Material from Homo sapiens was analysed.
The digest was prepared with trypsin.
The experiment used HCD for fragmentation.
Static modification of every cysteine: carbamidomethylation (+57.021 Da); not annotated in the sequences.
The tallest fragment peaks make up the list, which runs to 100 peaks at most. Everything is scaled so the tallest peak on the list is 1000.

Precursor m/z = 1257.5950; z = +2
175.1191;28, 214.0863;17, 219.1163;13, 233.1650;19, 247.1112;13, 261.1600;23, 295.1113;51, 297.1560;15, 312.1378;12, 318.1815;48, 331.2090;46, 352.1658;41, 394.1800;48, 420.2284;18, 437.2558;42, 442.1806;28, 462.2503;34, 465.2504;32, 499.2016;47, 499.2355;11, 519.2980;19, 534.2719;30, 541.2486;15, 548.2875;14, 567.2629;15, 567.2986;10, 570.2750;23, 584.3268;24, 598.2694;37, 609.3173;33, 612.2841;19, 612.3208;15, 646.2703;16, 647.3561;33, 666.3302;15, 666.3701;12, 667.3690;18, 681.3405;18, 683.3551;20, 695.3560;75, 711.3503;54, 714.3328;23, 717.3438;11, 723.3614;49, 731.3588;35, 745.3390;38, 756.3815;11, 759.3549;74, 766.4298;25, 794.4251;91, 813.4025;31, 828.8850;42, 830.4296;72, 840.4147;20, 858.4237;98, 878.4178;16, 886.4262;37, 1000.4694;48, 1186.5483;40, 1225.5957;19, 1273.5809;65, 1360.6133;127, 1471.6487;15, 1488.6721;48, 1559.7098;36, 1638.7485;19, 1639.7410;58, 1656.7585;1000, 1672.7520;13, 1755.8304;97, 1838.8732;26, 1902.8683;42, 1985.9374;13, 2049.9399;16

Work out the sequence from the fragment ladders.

Converting the precursor at m/z 1257.5950 (2+) to neutral mass gives 2513.175 Da.

In the y series, reading runs from the C-terminus and begins at water plus a proton (19.018):
y1 175.1191: +156.1013 = R
y ion 331.2090: +156.0899 = perhaps R, or G + V (order unknown)
y ion 462.2503: +131.0413 = M
y ion 609.3173: +147.0670 = F
y ion 723.3614: +114.0441 = N
y ion 886.4262: +163.0648 = Y
y ion 1000.4694: +114.0432 = N
y ion 1186.5483: +186.0789 = W
y ion 1273.5809: +87.0326 = S
y ion 1360.6133: +87.0324 = S
y ion 1488.6721: +128.0588 = Q
y ion 1559.7098: +71.0377 = A
y ion 1656.7585: +97.0487 = P
y ion 1755.8304: +99.0719 = V
y ion 1902.8683: +147.0379 = M(+15.99)
y ion 2049.9399: +147.0716 = F
Beyond the last y ion, up to the whole peptide (MH+): 464.24 = a gap (residues unknown)

b ladder, read from the N-terminal end, beginning with a proton (1.007):
b2 261.1600: +260.1527 = perhaps F + L/I (order unknown)
b3 318.1815: +57.0215 = G
b4 465.2504: +147.0689 = F
b5 612.3208: +147.0704 = F
b6 759.3549: +147.0341 = M(+15.99)
b7 858.4237: +99.0688 = V

Combined: [gap 260.1527]GFFM[Oxidation]VPAQSSWNYNFM[gap 156.0899]R. These steps give only the mass of each gap.

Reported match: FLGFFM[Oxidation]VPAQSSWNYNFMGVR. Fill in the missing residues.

260.1527 Da is FL, whose residues add up to 260.152.
156.0899 Da is GV, whose residues add up to 156.090.
Its calculated mass is 2513.166 Da, and the precursor gives 2513.175.

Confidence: secure
Assignments: 175.12: y1, 219.12: internal M[Oxidation]V-CO, 233.17: a2, 247.11: internal M[Oxidation]V, 261.16: b2, 295.11: internal FM[Oxidation], 297.16: internal PAQ, 318.18: b3, 331.21: y3, 352.17: internal GFF, 394.18: internal FM[Oxidation]V, 437.26: a4, 442.18: internal FFM[Oxidation], 462.25: y4, 465.25: b4, 499.20: internal GFFM[Oxidation], 541.25: internal FFM[Oxidation]V, 584.33: a5, 609.32: y5, 612.32: b5, 695.36: b6-CH4SO, 723.36: y6, 731.36: a6, 759.35: b6, 794.43: b7-CH4SO, 828.89: y14(2+), 830.43: a7, 840.41: b7-H2O, 858.42: b7, 878.42: y15(2+), 886.43: y7, 1000.47: y8, 1186.55: y9, 1225.60: p-CH4SO(2+), 1273.58: y10, 1360.61: y11, 1471.65: y12-NH3, 1488.67: y12, 1559.71: y13, 1638.75: y14-H2O, 1639.74: y14-NH3, 1656.76: y14, 1755.83: y15, 1838.87: y16-CH4SO, 1902.87: y16, 1985.94: y17-CH4SO, 2049.94: y17